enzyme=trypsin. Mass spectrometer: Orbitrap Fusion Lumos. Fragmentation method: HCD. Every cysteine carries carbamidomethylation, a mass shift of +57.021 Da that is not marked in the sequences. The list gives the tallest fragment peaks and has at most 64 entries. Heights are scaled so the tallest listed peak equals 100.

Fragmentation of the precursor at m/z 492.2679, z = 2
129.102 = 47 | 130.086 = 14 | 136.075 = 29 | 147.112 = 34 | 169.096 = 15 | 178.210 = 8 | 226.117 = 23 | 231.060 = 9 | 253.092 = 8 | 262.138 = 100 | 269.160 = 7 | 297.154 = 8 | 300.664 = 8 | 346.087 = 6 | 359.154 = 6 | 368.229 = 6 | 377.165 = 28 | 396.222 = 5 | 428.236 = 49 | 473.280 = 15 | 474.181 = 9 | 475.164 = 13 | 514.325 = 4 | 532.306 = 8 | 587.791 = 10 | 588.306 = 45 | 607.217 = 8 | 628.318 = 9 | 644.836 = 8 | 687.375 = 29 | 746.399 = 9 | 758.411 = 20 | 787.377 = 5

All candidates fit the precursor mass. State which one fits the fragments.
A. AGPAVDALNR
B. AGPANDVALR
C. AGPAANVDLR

Option: A; peptide: AGPAVDALNR.

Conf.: 99%
Ion assignments: 473.280: y_4 | 588.306: y_5 | 687.375: y_6 | 758.411: y_7 | 428.236: y_8++ | 226.117: b_3 | 297.154: b_4 | 396.222: b_5 | 269.160: a_4 | 368.229: a_5